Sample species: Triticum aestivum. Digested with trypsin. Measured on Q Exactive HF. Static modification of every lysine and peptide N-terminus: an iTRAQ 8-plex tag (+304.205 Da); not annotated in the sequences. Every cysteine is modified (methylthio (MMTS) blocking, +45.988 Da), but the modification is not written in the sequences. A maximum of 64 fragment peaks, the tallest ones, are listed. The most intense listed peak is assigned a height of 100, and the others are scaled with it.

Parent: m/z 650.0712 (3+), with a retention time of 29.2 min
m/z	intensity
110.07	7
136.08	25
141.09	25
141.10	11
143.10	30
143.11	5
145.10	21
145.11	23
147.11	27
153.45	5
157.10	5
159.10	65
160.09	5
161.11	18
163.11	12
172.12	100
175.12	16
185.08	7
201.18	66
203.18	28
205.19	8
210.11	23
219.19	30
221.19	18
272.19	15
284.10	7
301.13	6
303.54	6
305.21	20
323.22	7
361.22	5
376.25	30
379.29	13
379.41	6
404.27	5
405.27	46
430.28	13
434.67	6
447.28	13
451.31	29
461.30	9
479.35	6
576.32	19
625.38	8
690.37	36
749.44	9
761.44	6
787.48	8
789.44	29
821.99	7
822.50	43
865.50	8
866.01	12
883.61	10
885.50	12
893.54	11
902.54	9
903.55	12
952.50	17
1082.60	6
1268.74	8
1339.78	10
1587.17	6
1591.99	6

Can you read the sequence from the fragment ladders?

Taking the precursor at m/z 650.0712 with its charge of 3+, we get a neutral mass of 1947.192 Da.

b ladder from the N-terminus, baseline proton = 1.007:
b1 376.25: +375.24 = A with the terminal +304.21
b2 447.28: +71.03 = A
b3 576.32: +129.04 = E
b4 690.37: +114.05 = N
b5 789.44: +99.07 = V
b6 952.50: +163.06 = Y
Last b ion to MH+ minus water: 977.69 = an unassigned stretch

Combined: AAENVY[977.69]. These steps give only the mass of each gap.

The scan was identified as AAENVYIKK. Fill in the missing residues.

IK(+304.21)K(+304.21) weighs 977.685, for the gap of 977.69.
The peptide's calculated mass is 1947.192 Da.

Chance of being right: 0.99
Annotated peaks:
690.37: b4
376.25: b1
789.44: b5
451.31: y1
136.08: Y immonium
305.21: tag ion
576.32: b3
952.50: b6
447.28: b2
883.61: y2
749.44: b8++
761.44: a5